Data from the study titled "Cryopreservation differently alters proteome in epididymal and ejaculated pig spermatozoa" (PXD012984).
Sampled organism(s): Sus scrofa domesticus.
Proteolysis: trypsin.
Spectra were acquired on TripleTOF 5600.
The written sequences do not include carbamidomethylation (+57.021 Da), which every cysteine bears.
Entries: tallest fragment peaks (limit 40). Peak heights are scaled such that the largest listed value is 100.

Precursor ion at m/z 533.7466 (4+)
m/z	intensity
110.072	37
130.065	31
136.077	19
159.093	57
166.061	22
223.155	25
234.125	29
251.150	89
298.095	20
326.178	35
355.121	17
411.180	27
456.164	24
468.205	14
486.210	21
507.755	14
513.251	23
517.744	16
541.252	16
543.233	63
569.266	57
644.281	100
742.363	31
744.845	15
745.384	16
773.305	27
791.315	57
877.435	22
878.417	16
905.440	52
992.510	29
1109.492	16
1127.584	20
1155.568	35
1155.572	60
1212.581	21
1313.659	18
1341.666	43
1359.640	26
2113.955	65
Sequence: LHCAGRPLSYWM(ox)TGCHLG (secure, 99%)
Mass error: +1.1 ppm; Matched intensity: 54%; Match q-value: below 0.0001; Source protein: Lysozyme like 6 (LYZL6, A0A8D0MBH6); Species: Sus scrofa
Annotation:
y3+ +HLG: 326.178
y4+ +C: 486.210
y5+ +G: 543.233
y6+ +T: 644.281
y7+ +M(ox): 791.315
b2+ +LH: 251.150
b3+ +C: 411.180
b9+: 992.510
b10+ +Y: 1155.572
b12++ +WM(ox): 744.845
y7-H2O+: 773.305
a2+: 223.155
prec-CH4SO++++: 517.744
int HC: 298.095
int TGCH: 456.164
imm(H): 110.072
imm(Y): 136.077
imm(W): 159.093